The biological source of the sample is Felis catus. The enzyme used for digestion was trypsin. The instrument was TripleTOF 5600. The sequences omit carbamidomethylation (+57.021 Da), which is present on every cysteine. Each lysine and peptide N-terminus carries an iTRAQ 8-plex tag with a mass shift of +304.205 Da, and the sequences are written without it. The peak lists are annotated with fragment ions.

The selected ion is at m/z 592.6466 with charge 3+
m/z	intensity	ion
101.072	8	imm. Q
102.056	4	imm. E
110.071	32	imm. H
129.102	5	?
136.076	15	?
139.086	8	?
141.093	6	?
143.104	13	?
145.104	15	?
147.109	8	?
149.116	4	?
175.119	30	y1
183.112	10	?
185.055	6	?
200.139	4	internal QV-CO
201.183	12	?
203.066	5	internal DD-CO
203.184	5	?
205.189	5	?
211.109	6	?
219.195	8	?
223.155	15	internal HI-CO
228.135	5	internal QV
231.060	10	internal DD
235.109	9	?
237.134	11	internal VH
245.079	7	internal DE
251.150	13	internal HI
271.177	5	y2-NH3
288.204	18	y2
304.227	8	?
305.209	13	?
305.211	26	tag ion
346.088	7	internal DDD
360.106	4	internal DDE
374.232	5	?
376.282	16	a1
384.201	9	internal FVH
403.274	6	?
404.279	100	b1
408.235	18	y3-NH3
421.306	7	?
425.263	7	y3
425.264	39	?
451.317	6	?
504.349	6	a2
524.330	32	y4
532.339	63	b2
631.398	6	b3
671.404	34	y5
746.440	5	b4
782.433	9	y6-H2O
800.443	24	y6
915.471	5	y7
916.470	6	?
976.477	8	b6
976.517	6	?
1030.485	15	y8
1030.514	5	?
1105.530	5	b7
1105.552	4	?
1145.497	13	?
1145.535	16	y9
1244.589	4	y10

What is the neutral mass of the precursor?
From (m/z − 1.00728) × 3 we get 1774.918 Da.

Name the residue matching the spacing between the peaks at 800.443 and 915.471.
Observed difference: 115.028. Matching residue: aspartate (D). Residue mass: 115.027.

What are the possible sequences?
VQVDDDEFVHIR
Posterior probability: 99%